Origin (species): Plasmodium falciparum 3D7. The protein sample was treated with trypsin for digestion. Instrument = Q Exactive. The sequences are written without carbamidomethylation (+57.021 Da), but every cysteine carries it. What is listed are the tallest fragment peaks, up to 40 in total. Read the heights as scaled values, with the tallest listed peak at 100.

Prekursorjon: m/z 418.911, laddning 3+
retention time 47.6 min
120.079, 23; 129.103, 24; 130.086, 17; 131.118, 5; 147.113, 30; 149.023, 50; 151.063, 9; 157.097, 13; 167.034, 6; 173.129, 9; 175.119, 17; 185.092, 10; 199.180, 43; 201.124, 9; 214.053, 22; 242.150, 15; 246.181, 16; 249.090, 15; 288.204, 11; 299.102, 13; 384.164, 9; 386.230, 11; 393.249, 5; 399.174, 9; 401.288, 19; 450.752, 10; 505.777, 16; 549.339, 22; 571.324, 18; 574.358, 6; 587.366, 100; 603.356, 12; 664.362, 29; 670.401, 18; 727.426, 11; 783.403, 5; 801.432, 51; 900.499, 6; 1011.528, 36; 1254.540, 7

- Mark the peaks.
  y7 at 801.432 | a2 at 199.180 | y9-NH3 at 1011.528 | y1 at 147.113 | y6 at 664.362 | y1-H2O at 129.103 | immonium F at 120.079 | y5 at 549.339 | y10(2+) at 571.324 | y1-NH3 at 130.086 | y2 at 246.181 | LQ internal at 242.150 | GV internal at 157.097 | y8(2+) at 450.752 | y8 at 900.499 | y3 at 393.249

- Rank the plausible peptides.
  LLQVHN(deam)GVFVK (very strong, 99%)

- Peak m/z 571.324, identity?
  The annotation at m/z 571.324 is y10(2+), which stands for the last 10 residues (LQVHNGVFVK), charge 2+.